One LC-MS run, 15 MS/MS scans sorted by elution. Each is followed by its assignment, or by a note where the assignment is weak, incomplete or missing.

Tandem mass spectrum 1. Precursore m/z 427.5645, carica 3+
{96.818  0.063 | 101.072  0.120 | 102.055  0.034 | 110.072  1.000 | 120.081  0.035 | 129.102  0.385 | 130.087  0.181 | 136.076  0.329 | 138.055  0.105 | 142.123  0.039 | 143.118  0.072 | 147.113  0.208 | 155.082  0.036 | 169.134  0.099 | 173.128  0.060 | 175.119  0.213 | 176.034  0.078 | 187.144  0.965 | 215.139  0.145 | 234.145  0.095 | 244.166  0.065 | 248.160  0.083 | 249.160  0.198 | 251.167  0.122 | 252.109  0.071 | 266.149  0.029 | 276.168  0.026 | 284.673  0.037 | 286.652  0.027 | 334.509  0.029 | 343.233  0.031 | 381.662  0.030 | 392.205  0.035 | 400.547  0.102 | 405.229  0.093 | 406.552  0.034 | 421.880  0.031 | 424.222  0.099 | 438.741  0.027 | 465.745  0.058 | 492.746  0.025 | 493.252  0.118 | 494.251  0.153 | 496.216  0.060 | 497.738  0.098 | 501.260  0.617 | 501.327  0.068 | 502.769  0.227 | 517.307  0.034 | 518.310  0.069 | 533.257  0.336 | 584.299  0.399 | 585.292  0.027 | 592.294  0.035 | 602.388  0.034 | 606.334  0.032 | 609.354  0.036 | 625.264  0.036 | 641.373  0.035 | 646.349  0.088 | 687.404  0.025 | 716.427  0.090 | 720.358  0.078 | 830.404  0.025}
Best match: IYQRPFGGQSK - probable, 90%
Monoisotopic mass: 1279.6673 Da | Matched intensity: 29% | Backbone bonds with an ion: 5 of 10
Identified fragments:
101.072,immonium Q
120.081,immonium F
129.102,y1-H2O
130.087,y1-NH3
136.076,immonium Y
147.113,y1
234.145,y2
249.160,a2
438.741,y8²⁺
494.251,y9-NH3²⁺
502.769,y9²⁺
584.299,y10²⁺

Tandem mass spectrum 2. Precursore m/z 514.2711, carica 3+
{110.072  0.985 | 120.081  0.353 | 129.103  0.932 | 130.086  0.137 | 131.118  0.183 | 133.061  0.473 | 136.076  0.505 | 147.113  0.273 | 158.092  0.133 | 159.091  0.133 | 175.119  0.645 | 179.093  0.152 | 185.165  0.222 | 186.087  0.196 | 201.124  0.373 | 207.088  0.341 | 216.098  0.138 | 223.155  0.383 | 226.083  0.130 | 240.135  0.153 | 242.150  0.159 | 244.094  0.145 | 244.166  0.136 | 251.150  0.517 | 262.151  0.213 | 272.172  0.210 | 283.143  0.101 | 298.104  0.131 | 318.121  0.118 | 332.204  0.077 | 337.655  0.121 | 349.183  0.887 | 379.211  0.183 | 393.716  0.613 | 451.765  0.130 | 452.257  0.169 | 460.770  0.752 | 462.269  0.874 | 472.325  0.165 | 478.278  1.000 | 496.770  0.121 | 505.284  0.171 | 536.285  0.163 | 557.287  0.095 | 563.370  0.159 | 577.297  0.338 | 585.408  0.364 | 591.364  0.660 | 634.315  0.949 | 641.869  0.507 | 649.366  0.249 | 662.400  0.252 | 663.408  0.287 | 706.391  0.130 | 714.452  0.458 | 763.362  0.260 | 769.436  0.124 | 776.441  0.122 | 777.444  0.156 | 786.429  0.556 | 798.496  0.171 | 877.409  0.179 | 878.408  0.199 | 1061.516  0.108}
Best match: not identified

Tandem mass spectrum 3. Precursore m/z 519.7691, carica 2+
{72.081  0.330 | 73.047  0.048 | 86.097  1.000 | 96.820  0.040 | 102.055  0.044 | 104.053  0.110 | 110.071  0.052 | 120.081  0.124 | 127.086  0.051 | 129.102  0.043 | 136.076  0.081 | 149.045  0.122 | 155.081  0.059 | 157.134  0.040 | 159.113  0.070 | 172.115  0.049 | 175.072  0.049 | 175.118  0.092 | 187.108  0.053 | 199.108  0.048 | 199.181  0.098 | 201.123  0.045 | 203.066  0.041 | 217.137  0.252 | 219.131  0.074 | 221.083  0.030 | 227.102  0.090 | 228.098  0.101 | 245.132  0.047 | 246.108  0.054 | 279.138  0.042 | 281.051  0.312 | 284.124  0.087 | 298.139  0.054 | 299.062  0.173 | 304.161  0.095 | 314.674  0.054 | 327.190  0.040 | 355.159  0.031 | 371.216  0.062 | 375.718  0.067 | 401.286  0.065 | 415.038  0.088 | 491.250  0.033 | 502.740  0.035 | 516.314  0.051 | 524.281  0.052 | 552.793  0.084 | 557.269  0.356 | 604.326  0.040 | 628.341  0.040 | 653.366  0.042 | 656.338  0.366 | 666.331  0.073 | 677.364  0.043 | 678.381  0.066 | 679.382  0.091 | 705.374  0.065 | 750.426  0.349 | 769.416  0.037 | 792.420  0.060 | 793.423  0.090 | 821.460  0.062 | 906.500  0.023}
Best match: MIDYEVLR - uncertain, 45%; something else - uncertain, 55%
Identified fragments:
72.081,immonium V
86.097,immonium L/I
102.055,immonium E
104.053,immonium M
136.076,immonium Y
175.118,y1
217.137,a2
245.132,b2
516.314,y4
679.382,y5

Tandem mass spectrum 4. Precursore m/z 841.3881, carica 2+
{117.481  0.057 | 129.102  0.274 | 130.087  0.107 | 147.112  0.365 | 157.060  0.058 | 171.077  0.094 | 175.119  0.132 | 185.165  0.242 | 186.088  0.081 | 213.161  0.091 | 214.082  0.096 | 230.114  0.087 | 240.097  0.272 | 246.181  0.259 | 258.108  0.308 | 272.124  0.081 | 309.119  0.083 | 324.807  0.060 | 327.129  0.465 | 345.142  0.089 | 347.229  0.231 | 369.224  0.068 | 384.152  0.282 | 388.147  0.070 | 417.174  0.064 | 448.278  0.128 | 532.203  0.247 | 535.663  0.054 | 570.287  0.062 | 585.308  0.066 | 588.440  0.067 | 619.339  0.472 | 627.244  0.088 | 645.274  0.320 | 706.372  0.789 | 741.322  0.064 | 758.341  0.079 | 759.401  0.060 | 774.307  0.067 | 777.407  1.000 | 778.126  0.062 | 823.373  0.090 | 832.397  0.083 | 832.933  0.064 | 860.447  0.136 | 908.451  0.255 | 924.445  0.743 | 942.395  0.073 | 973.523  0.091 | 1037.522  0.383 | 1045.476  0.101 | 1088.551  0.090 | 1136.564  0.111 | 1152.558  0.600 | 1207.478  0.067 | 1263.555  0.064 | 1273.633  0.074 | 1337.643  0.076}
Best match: none found

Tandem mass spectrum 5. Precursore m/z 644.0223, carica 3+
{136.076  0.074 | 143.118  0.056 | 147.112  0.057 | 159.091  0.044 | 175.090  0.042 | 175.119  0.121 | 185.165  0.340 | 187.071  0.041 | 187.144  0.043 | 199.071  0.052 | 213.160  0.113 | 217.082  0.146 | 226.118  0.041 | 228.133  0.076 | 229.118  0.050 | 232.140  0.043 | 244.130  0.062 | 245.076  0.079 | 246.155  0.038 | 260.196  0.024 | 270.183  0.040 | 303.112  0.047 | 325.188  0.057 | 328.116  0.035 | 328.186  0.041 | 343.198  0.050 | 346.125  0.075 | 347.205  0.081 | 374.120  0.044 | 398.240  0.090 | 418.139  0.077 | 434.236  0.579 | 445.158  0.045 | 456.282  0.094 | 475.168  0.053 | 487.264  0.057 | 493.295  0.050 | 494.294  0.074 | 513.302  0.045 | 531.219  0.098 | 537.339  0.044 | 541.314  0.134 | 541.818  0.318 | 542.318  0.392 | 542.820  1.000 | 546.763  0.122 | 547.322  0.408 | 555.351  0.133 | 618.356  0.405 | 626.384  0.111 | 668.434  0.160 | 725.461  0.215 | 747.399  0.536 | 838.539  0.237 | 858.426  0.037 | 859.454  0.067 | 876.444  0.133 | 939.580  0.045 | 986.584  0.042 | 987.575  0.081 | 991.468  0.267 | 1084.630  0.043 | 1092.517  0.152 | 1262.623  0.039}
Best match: unassigned

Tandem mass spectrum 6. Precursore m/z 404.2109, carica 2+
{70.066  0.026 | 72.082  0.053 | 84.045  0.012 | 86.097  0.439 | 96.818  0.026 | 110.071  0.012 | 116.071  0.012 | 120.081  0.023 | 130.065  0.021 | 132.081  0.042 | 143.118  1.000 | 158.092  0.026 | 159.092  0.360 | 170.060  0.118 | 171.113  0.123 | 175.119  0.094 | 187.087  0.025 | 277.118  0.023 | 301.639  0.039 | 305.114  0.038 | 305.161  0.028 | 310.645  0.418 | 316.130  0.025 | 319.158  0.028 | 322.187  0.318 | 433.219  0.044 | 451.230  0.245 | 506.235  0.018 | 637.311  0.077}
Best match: unassigned

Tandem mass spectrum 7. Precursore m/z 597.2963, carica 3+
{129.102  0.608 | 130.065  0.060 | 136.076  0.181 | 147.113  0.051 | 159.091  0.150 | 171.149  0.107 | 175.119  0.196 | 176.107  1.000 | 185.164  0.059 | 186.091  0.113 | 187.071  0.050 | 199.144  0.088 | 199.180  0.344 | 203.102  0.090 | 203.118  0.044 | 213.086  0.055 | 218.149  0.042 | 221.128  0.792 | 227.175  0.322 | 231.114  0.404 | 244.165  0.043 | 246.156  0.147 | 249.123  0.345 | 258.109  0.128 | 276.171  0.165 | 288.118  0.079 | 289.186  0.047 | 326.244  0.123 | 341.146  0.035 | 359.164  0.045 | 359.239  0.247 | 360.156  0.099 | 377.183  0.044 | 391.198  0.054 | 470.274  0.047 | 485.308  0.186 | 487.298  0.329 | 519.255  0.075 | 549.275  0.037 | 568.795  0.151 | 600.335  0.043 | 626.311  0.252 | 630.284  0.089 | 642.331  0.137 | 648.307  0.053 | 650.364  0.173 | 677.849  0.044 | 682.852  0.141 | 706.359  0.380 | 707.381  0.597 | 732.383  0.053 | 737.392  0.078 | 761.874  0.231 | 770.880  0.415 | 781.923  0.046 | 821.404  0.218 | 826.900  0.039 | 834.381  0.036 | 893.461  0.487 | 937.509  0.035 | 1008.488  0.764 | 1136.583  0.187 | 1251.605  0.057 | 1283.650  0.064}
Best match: unknown
Some peaks fit a peptide that may have been co-isolated: FTEGAFKDWGYQLAR (3+, m/z 596.96): y1 175.119, y2 246.156, b2 249.123, y3 359.239, y4 487.298, y5 650.364, y6 707.381, y7 893.461, y8 1008.488, y9 1136.583, y10 1283.650

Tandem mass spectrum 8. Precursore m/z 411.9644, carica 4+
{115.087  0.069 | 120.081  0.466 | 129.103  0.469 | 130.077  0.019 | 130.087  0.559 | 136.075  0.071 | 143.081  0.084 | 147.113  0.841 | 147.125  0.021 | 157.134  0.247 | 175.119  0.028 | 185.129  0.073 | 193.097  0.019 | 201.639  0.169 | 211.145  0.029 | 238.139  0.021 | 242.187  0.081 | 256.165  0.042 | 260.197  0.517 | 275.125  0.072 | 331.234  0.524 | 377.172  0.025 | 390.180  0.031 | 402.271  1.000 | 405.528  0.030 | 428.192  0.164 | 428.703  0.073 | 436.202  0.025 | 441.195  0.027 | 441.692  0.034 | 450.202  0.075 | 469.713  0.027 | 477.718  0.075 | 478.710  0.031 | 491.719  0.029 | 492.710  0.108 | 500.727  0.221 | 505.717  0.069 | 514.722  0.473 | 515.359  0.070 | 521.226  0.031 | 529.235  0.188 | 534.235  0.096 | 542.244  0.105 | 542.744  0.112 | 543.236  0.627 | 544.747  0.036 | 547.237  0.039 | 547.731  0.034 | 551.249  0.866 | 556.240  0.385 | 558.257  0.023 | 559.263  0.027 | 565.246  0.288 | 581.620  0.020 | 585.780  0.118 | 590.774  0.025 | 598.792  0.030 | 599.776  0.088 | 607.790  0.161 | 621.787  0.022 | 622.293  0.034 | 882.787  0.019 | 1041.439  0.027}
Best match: no peptide assigned

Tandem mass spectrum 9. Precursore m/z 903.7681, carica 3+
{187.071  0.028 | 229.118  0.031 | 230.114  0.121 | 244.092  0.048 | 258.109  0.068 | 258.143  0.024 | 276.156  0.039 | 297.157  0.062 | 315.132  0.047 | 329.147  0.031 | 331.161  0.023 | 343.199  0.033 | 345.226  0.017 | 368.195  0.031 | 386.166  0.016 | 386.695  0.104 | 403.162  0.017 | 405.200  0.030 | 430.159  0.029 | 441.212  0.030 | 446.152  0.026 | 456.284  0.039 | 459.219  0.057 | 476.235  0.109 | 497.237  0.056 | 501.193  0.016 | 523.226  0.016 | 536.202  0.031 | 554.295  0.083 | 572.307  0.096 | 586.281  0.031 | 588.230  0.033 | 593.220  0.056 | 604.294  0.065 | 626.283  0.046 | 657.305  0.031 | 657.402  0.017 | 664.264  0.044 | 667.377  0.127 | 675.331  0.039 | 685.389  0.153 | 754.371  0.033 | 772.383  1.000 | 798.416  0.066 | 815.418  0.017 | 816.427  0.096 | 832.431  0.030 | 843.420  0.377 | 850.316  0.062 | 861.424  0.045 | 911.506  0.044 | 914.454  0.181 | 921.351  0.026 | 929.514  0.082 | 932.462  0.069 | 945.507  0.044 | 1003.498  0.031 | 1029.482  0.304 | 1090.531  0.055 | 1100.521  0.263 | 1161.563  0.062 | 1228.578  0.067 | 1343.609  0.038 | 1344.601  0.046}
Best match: none found
Some peaks fit a peptide that may have been co-isolated: EVVEEAYAADPEMIASAAC(+57.02)DIQAVR (3+, m/z 903.42): b2 229.118, y3 345.226, b6 657.305, y7 861.424, y8 932.462, y9 1003.498, y10 1090.531, y11 1161.563

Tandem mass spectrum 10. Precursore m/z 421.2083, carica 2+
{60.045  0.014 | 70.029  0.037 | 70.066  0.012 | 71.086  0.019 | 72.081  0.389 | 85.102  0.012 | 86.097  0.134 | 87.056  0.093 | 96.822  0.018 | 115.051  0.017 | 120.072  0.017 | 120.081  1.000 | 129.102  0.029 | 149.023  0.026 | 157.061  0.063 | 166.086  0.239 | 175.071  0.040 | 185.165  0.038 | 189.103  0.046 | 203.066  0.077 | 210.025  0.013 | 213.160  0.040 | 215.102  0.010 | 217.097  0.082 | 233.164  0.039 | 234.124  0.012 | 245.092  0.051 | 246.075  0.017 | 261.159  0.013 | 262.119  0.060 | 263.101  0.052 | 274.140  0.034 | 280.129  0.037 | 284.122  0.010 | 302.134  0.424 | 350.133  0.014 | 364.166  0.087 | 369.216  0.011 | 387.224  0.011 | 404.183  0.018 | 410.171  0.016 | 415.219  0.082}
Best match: unassigned

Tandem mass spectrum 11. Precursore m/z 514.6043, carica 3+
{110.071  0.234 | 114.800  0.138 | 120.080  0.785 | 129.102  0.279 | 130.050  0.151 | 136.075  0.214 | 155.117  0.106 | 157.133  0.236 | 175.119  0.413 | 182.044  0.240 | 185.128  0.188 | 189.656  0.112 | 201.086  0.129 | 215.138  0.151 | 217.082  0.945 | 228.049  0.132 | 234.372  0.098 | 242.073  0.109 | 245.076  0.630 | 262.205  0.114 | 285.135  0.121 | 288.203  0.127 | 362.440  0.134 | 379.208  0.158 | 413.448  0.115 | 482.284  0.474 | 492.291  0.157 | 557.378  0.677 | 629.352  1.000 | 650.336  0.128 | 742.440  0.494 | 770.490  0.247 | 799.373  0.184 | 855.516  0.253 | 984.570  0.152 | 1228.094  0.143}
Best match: not identified

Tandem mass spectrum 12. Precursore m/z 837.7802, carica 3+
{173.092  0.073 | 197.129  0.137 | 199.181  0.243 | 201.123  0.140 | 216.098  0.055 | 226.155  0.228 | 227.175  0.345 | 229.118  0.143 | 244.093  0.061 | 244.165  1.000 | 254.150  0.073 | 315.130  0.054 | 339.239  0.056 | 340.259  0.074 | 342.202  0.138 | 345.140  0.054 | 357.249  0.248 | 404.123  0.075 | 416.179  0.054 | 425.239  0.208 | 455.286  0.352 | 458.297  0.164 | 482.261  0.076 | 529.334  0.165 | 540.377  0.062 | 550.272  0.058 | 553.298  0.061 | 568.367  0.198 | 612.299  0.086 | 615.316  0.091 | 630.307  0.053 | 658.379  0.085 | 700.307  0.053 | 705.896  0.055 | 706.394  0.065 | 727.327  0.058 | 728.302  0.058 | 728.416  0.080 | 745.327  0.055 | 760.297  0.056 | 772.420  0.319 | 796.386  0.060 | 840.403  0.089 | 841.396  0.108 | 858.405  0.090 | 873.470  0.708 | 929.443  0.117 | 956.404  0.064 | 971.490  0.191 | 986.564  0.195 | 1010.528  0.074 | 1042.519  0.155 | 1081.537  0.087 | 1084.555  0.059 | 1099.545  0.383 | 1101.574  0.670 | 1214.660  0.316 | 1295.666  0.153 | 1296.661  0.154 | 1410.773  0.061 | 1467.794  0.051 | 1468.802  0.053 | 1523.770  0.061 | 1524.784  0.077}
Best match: no peptide assigned

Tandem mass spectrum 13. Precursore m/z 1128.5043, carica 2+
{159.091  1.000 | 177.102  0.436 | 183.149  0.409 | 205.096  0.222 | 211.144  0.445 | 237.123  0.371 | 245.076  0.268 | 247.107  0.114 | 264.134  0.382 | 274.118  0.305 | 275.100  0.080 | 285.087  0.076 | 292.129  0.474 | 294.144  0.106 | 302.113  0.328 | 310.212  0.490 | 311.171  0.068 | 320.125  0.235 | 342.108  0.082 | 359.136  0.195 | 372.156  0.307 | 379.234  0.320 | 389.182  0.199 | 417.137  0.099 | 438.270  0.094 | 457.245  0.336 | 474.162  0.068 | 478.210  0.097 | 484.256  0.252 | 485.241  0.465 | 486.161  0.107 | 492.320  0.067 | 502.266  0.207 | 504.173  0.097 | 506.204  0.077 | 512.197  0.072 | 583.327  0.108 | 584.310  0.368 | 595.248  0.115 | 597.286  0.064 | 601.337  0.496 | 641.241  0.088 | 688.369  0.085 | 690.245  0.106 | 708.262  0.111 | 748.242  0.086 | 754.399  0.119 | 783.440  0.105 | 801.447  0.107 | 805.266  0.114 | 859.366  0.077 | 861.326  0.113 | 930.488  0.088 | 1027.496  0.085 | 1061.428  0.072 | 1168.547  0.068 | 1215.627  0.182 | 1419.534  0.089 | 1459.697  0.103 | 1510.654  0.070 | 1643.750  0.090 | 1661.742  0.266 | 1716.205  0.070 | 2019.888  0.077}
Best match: unknown

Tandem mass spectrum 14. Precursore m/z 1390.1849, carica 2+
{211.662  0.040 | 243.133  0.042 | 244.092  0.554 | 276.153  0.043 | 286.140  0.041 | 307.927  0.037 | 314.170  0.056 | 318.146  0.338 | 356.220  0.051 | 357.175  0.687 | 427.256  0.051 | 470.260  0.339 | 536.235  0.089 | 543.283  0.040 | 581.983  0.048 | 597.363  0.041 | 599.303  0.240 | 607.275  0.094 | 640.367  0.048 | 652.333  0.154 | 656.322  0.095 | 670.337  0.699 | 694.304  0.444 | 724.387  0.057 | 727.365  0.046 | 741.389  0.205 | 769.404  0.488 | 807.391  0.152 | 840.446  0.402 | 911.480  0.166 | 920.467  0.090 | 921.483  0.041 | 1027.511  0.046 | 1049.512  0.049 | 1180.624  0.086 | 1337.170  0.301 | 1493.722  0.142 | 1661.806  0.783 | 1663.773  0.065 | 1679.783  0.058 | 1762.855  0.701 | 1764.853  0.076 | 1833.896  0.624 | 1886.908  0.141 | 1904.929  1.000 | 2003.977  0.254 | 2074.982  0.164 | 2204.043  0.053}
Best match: unknown

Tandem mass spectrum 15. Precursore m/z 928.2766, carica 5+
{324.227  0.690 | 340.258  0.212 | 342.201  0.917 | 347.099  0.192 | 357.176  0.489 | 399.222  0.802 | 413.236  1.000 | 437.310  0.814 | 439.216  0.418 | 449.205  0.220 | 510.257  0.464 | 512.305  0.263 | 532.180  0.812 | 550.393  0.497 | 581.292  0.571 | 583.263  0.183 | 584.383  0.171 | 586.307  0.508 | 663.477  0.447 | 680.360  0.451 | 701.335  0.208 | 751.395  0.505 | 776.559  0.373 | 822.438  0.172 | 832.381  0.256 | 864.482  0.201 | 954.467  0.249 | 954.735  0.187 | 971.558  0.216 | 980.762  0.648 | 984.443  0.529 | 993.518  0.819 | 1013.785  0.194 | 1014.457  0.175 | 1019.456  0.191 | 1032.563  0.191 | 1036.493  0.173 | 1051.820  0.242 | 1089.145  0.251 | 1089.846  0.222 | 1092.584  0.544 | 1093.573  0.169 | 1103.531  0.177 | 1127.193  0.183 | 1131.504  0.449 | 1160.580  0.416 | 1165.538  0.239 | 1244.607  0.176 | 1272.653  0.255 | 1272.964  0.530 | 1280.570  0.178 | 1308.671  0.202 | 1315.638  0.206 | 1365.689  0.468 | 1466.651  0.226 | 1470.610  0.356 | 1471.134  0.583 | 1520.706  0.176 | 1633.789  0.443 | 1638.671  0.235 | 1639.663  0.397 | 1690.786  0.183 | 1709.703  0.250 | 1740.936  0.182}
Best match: not identified
Some peaks fit a peptide that may have been co-isolated: DC(+57.02)AGQPELIFIATGSEVELAVAAYEK (3+, m/z 927.79): b3 347.099, y3 439.216, y4 510.257, b5 532.180, y5 581.292, y6 680.360, y7 751.395, y8 864.482, b9 984.443, y12 1308.671, b12 1315.638, y13 1365.689

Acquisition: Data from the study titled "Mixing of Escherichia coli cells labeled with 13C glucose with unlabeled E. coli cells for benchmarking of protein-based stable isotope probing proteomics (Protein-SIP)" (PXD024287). Species of origin: Escherichia coli. Digestion of the proteins employed trypsin. Fragmentation by HCD; spectra measured on Q Exactive Plus.